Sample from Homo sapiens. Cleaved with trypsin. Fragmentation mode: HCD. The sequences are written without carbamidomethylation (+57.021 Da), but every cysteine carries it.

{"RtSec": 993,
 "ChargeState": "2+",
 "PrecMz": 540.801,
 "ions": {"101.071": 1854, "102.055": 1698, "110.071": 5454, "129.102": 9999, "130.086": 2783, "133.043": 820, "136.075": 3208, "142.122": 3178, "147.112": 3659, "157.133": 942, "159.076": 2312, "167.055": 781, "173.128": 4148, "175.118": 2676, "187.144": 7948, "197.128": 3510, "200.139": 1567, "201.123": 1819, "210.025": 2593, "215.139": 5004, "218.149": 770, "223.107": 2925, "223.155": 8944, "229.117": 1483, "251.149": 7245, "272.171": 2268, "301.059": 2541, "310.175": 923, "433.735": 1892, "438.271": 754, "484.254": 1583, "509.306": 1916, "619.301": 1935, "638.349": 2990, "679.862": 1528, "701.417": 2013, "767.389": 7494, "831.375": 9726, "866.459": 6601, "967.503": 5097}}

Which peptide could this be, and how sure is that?
ITVEEAKYK, very high, 99%

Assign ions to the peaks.
y1-H2O at 129.102, a2 at 187.144, y6 at 767.389, y7 at 866.459, y8 at 967.503, b2 at 215.139, int(TV-CO) at 173.128, y1 at 147.112, b2-H2O at 197.128, immonium Y at 136.075, y5 at 638.349, y1-NH3 at 130.086, y4 at 509.306, y7 2+ at 433.735, int(TV) at 201.123, immonium E at 102.055, y8 2+ at 484.254, int(AK) at 200.139, int(VE) at 229.117, y2 at 310.175, y3 at 438.271